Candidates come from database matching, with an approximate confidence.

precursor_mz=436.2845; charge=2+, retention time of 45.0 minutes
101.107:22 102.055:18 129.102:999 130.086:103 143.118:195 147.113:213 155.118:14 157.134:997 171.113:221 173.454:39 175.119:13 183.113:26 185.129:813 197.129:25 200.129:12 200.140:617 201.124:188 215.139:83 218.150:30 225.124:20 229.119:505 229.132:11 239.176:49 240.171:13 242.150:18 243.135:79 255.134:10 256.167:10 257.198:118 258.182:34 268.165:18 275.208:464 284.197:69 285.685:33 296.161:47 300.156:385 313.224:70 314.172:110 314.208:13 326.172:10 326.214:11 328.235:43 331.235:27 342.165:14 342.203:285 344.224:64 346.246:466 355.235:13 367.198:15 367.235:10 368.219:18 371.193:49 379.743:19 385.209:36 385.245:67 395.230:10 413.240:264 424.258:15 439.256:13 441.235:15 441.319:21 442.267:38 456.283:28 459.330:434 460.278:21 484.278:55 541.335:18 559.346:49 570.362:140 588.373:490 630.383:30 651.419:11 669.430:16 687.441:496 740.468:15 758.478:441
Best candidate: LAVEIAKK (prob. 50%); alternatively IAVEIAKK (prob. 50%)
The sequence fits with Ile and with Leu.
Fragment matches under the best match: 129.10 -> y1-H2O+ | 157.13 -> a2+ | 185.13 -> b2+ | 200.14 -> int. AK | 229.12 -> int. VE | 687.44 -> y6+ | 588.37 -> y5+ | 346.25 -> y3+ | 275.21 -> y2+ | 758.48 -> y7+ | 459.33 -> y4+ | 300.16 -> int. AVE | 342.20 -> int. VEI | 413.24 -> b4+ | 171.11 -> int. AV | 147.11 -> y1+ | 143.12 -> int. AV-CO | 201.12 -> int. VE-CO | 570.36 -> y5-H2O+ | 257.20 -> y2-H2O+ | 314.17 -> int. EIA | 130.09 -> y1-NH3+ | 215.14 -> int. EI-CO | 243.14 -> int. EI | 313.22 -> int. IAK | 284.20 -> b3+ | 385.25 -> a4+ | 344.22 -> y6++ | 296.16 -> int. EIA-H2O | 328.24 -> y3-H2O+ | 442.27 -> int. EIAK | 258.18 -> y2-NH3+ | 285.69 -> y5-H2O++ | 101.11 -> K immonium | 441.32 -> y4-H2O+ | 225.12 -> int. EI-H2O | 379.74 -> y7++ | 102.06 -> E immonium | 669.43 -> y6-H2O+ | 740.47 -> y7-H2O+ | 395.23 -> b4-H2O+

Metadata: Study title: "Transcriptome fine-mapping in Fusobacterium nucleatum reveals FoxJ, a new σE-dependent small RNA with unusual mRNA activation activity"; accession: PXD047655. Sample: Fusobacterium nucleatum subsp. nucleatum ATCC 23726. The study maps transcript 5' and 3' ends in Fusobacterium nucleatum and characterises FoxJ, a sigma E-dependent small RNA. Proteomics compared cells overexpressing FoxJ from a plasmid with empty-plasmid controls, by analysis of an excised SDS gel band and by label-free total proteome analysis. Experimental condition: strain: ATCC 23726; material: cells; genome: NZ_CP028109.1. Cleavage enzyme: trypsin. Tandem mass spectra were obtained on Orbitrap Fusion by means of HCD fragmentation.